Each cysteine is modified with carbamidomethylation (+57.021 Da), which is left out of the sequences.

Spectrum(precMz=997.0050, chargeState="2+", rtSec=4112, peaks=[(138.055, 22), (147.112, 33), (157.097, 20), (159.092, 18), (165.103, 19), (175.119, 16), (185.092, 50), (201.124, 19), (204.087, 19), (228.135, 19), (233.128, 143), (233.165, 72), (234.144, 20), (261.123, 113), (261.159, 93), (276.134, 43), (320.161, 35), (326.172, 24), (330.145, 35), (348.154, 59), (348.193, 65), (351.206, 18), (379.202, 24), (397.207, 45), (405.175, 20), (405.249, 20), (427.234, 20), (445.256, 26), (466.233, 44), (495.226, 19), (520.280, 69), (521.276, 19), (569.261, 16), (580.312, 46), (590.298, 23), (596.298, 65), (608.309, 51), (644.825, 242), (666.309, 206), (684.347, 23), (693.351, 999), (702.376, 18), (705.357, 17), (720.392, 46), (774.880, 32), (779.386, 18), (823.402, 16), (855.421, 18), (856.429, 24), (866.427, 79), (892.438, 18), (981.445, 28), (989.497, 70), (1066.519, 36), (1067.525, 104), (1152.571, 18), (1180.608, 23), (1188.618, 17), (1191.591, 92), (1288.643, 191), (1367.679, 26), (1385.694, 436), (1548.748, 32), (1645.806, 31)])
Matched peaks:
m/z 147.112: y1 +K
m/z 234.144: y2 +S
m/z 397.207: y3 +Y
m/z 569.261: y5 +GD
m/z 666.309: y6 +P
m/z 779.386: y7 +L
m/z 866.427: y8 +S
m/z 981.445: y9 +D
m/z 1191.591: y11 +PI
m/z 596.298: y11 2+
m/z 1288.643: y12 +P
m/z 644.825: y12 2+
m/z 1385.694: y13 +P
m/z 693.351: y13 2+
m/z 1548.748: y14 +Y
m/z 774.880: y14 2+
m/z 1645.806: y15 +P
m/z 823.402: y15 2+
m/z 261.159: b2 +FL
m/z 348.193: b3 +S
m/z 608.309: b5 +PY
m/z 705.357: b6 +P
m/z 379.202: y3-H2O
m/z 1367.679: y13-H2O
m/z 684.347: y13-H2O 2+
m/z 427.234: b4-H2O
m/z 590.298: b5-H2O
m/z 233.165: a2
m/z 580.312: a5
m/z 157.097: int SP-CO
m/z 185.092: int SP
m/z 201.124: int LS
m/z 233.128: int PY-CO
m/z 261.123: int PY
m/z 326.172: int PID
m/z 330.145: int SPY-H2O
m/z 348.154: int SPY
m/z 405.249: int PPPI
m/z 520.280: int PPPID
Interpretation: FLSPYPPPIDSLPGDYSK
How sure: 0.99
Also possible: none
PTMs: none | Elemental formula: C95H137N19O28 | Mass error: +3.7 ppm | Explained intensity: 83% | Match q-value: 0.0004 | Protein match: Eukaryotic translation initiation factor 3 subunit L (PSYICH_LOCUS8892, A0A9P0CTX8) | Position in protein: 394-411 | Taxon: Psylliodes chrysocephalus | Neutral mass: 1991.995 Da

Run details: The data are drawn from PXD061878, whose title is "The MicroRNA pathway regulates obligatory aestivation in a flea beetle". The biological source of the sample is Psylliodes chrysocephalus. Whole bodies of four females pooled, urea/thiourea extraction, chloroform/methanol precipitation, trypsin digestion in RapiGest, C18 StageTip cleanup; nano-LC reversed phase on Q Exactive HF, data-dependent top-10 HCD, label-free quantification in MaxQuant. Sample details: material: whole body, adult females (pool of 4). The peptides come from proteins digested with trypsin. Precursors were fragmented using HCD.